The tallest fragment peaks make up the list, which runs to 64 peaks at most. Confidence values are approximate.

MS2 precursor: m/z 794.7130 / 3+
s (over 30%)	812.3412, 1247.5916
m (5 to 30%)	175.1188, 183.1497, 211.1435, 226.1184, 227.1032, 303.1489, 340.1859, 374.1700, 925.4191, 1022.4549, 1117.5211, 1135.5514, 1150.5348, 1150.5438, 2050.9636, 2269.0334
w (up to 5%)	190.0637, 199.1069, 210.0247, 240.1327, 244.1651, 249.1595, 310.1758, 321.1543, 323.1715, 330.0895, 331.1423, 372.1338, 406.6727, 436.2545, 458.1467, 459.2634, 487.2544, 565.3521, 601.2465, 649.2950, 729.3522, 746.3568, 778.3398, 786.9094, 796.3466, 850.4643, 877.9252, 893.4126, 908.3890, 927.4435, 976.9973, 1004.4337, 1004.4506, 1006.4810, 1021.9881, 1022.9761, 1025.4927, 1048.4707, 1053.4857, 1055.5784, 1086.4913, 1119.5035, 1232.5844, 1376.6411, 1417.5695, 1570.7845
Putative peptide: LPEFYNNKEPPQLPNC[Carbamidomethyl]MYK
Estimated confidence: 0.99
Also possible: none
Modifications: carbamidomethylation on C16 | Theoretical neutral mass: 2381.1184 Da | Mass error: -0.5 ppm | Share of listed intensity explained: 68% | Backbone bonds with an ion: 12 of 18 | Source protein: AIMP2 thioredoxin-like domain-containing protein (NEMVEDRAFT_v1g240787, A7RUH6) | Protein's organism: Nematostella vectensis | Neutral mass: 2381.117 Da | Order not fixed by the main ion series: Y5-K8, P14-N15, C16-M17, Y18-K19
Assignments: y2 at 310.1758, y4 at 601.2465, y6 at 812.3412, y6^2 at 406.6727, y7 at 925.4191, y8 at 1053.4857, y9 at 1150.5348, y10 at 1247.5916, y11 at 1376.6411, y16^2 at 1021.9881, y17^2 at 1086.4913, y18 at 2269.0334, b2 at 211.1435, b3 at 340.1859, b4 at 487.2544, b8 at 1006.4810, b9 at 1135.5514, b10 at 1232.5844, b12^2 at 729.3522, b13 at 1570.7845, y7-17 at 908.3890, b6-18 at 746.3568, b9-18 at 1117.5211, a2 at 183.1497, int PE-28 at 199.1069, int PQ at 226.1184, int PE at 227.1032, int PPQ at 323.1715, int PNC[Carbamidomethyl] at 372.1338, int PEF at 374.1700, int PPQL at 436.2545

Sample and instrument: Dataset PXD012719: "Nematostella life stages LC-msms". Source organism: Nematostella vectensis. The enzyme used for digestion was trypsin. Acquisition was done on Q Exactive. The peak lists were processed by MaxQuant, which moves fragments of known charge to their 1+ m/z.